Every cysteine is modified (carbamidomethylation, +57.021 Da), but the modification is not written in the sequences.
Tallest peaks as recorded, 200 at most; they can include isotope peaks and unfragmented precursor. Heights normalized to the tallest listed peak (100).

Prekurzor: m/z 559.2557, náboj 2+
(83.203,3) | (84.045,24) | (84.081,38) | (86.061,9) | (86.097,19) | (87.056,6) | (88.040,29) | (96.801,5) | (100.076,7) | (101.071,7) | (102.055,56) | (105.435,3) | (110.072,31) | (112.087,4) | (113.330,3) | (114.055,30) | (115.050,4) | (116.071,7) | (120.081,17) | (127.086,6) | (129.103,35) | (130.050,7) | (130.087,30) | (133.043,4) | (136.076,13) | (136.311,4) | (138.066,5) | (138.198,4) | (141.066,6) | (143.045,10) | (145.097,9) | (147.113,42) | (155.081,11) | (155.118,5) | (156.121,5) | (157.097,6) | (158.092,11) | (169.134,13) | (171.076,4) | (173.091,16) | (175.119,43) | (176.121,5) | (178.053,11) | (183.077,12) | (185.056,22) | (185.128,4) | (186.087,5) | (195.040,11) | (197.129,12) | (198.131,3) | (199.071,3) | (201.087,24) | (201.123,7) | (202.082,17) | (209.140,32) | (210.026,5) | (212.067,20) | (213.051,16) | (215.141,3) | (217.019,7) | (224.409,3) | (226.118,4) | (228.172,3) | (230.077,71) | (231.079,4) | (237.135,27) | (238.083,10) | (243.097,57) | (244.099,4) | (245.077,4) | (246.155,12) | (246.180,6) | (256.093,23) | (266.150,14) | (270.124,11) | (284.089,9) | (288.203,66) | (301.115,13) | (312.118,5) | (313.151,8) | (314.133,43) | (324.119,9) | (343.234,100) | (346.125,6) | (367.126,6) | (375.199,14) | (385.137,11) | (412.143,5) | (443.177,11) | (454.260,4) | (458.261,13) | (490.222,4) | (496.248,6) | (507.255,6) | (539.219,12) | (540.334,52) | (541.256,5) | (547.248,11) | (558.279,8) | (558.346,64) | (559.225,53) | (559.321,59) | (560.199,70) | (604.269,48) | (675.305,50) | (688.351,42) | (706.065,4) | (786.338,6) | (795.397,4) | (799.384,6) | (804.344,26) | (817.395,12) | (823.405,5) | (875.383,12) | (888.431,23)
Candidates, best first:
1. DNAETEDPVK, confident
Monoisotopic mass: 1116.4935 Da | Precursor error: +3.0 ppm | Share of listed intensity explained: 32% | Cleavages seen: 7 of 9 | Residues whose order the peaks leave open: D1-N2, T5-E6
Ion assignments: y(1)+ +K = 147.113, y(2)+ +V = 246.180, y(3)+ +P = 343.234, y(4)+ +D = 458.261, y(6)+ +TE = 688.351, y(7)+ +E = 817.395, y(8)+ +A = 888.431, b(2)+ +DN = 230.077, b(3)+ +A = 301.115, y(1)-H2O+ = 129.103, y(1)-NH3+ = 130.087, y(2)-H2O+ = 228.172, y(7)-H2O+ = 799.384, b(2)-H2O+ = 212.067, b(2)-NH3+ = 213.051, b(3)-NH3+ = 284.089, b(4)-H2O+ = 412.143, a(1)+ = 88.040, a(2)+ = 202.082, int. TED = 346.125, int. TEDP = 443.177, imm(E-H2O) = 84.045, imm(K-NH3) = 84.081, imm(N) = 87.056, imm(E) = 102.055, b(2)+ isotope = 231.079

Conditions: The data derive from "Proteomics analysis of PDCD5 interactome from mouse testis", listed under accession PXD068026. Organism: Mus musculus. Sample conditions: material: testis; genotype: wild type; extract: PDCD5 immunoprecipitate. For digestion, trypsin was used. The peptides were measured on Q Exactive Plus. Note that fragments of known charge are reported as if singly charged.